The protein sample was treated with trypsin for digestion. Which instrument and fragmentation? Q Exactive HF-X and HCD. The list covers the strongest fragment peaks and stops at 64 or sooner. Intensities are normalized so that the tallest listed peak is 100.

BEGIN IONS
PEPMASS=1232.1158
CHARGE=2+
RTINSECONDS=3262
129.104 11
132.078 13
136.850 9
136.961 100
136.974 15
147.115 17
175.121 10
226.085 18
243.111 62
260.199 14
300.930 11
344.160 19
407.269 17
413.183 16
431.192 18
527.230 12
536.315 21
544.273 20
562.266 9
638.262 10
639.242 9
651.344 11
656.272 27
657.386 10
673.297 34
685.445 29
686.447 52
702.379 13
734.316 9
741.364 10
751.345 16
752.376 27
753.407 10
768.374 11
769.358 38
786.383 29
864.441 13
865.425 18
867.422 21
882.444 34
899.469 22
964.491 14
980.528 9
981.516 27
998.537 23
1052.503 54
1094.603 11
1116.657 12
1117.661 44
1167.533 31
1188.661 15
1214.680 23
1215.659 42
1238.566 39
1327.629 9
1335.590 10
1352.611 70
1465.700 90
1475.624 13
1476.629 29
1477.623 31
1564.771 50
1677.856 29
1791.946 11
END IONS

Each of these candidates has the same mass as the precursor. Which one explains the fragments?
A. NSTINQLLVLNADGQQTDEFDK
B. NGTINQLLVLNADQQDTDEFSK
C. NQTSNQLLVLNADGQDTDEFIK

NQTSNQLLVLNADGQDTDEFIK, choice C.

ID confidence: near certain
Identified fragments: 147.115 y1 | 260.199 y2 | 407.269 y3 | 536.315 y4 | 651.344 y5 | 867.422 y7 | 1052.503 y9 | 1167.533 y10 | 1238.566 y11 | 1352.611 y12 | 1465.700 y13 | 1564.771 y14 | 1677.856 y15 | 243.111 b2 | 344.160 b3 | 431.192 b4 | 673.297 b6 | 786.383 b7 | 899.469 b8 | 998.537 b9 | 129.104 y1-H2O | 1335.590 y12-NH3 | 226.085 b2-NH3 | 413.183 b4-H2O | 527.230 b5-H2O | 656.272 b6-NH3 | 768.374 b7-H2O | 769.358 b7-NH3 | 882.444 b8-NH3 | 980.528 b9-H2O | 981.516 b9-NH3 | 1094.603 b10-NH3